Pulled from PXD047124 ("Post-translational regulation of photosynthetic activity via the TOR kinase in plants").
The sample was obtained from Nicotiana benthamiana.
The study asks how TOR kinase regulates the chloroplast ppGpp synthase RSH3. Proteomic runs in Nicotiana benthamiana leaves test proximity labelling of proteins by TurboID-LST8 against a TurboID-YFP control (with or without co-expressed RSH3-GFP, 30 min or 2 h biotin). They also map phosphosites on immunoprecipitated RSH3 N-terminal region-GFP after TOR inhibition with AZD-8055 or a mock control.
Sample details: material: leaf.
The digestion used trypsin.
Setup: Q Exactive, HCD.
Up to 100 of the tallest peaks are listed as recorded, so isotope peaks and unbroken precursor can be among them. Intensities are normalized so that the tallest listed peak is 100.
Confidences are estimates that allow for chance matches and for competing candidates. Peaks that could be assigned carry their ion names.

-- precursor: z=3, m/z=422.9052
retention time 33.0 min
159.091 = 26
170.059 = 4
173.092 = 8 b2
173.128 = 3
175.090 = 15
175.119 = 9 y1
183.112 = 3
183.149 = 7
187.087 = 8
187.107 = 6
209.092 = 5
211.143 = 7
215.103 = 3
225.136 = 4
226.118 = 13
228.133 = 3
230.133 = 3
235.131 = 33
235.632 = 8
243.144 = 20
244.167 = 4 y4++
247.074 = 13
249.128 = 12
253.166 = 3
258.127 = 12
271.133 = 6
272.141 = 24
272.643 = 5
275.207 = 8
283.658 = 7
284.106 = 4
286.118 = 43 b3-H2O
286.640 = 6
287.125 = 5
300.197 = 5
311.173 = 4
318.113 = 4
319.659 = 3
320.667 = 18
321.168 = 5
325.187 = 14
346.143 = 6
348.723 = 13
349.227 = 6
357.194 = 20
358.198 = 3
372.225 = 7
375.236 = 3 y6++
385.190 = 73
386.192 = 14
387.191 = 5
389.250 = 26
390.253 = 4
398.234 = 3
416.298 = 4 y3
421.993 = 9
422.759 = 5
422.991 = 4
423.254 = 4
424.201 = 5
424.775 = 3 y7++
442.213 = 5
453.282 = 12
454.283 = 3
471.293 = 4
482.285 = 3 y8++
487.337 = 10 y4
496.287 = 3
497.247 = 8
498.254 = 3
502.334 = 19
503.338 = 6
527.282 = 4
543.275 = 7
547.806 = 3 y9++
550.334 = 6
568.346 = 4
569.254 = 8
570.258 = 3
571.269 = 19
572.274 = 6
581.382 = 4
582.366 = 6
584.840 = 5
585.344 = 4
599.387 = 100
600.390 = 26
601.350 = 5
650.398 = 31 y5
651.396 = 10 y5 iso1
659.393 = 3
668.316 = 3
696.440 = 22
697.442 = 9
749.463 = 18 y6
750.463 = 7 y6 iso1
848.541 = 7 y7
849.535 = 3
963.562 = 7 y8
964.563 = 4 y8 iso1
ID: TAMDVVYALKR, probability 0.90
Mass error: +10.7 ppm
Cleavage: one end was not made by the enzyme